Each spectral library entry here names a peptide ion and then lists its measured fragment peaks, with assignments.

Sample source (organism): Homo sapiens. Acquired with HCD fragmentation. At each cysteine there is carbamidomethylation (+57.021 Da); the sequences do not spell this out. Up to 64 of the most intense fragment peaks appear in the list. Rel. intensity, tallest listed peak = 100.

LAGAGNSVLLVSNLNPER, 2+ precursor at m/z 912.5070
126.056 35
133.087 6
138.055 69
144.066 5
145.050 8
163.060 13
168.066 34
175.119 16 y1
185.127 5 b2
186.077 24
199.181 6
204.087 100
211.181 5
213.106 5
241.100 18
242.150 8 b3
274.091 14
313.188 5 b4
366.139 21
388.169 55
401.215 37 y3
467.226 7 b6-NH3
473.260 18
501.254 27
515.259 19 y4
536.245 5
554.258 5 b7-NH3
621.281 8
652.330 6 b8-H2O
653.321 6 b8-NH3
670.349 5 b8
686.792 15
687.289 16
692.786 5
693.292 16
734.372 5
742.385 12 y6
746.342 5
765.415 6 b9-H2O
766.408 6 b9-NH3
783.437 6 b9
801.436 5
810.704 5
829.422 69 y7
830.411 16
836.468 15
873.426 15
877.760 5
889.885 65
896.516 6 b10
897.941 5
903.453 6
928.491 60 y8
929.482 18
1041.571 61 y9
1090.509 14
1154.660 70 y10
1214.600 6
1253.731 29 y11
1254.706 6
1315.631 5
1340.739 16 y12
1511.805 11 y14
1833.986 5
Confidence: near certain, 99%

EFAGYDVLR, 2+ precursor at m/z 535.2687
74.061 4
84.045 10 Imm-E-H2O
86.097 62 Imm-L/I
89.098 6
101.071 6 internal AG-CO
102.055 17 a1
104.053 4
110.072 13
120.081 57 Imm-F
129.066 9 internal AG
129.102 7
130.065 6
135.122 5
136.076 46 Imm-Y
157.097 7
159.092 5
173.129 10
175.119 33 y1
176.107 4
181.139 13
186.092 6
186.124 7
191.118 5 internal FA-CO
193.097 12 internal GY-CO
201.123 7
204.102 5
213.160 3 internal VL
215.139 8
219.112 4 internal FA
221.092 4 internal GY
221.128 6
231.113 54
242.477 4
243.133 3
249.123 89 a2
259.108 17 b2-H2O
271.175 6 y2-NH3
277.118 16 b2
279.097 5 internal YD
288.203 14 y2
302.150 10
330.145 30 b3-H2O
333.183 5 y5++
336.118 8 internal GYD
387.166 12 b4-H2O
387.272 38 y3
407.156 5 internal AGYD
435.186 4 internal GYDV
466.271 5
498.257 7
502.299 63 y4
569.297 11
579.356 4
665.362 30 y5
682.378 5
683.379 6
692.437 4
722.382 100 y6
793.420 97 y7
798.404 4
821.483 7
913.439 6
969.445 5
970.460 19
Confidence: near certain, 99%

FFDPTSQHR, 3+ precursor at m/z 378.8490
147.113 4
159.112 4
171.113 7 internal PT-CO
173.128 5
175.119 36 y1
185.091 13 internal DP-CO
185.164 11
199.108 4 internal PT
201.123 4
212.109 4 y3-NH3++
213.086 5 internal DP
217.097 6
235.107 14 internal FD-CO
263.103 11 internal FD
267.149 44 a2
295.145 6 b2
305.656 6 y5-H2O++
310.180 4
312.177 26 y2
314.851 4
329.183 4
354.180 7 y6-H2O++
357.205 5
363.187 100 y6++
371.204 32
382.175 4 a3
403.184 4
410.172 6 b3
411.167 4
411.696 11 y7-H2O++
412.189 5 y7-NH3++
420.701 31 y7++
426.237 4
427.746 6
428.252 13
439.254 4
440.235 18 y3
459.728 5
463.262 14
475.246 5
494.233 4 y8++
510.242 6 y4-NH3
527.269 72 y4
562.931 4
563.115 4
563.207 5
563.306 23
563.376 43
563.450 40
563.531 21
563.625 14
563.889 4
589.284 18
590.278 4
611.295 4 y5-NH3
628.317 73 y5
638.298 6
697.291 4
702.370 5
703.365 4
708.348 6 y6-NH3
725.368 53 y6
817.395 5
1004.444 4
Confidence: near certain, 99%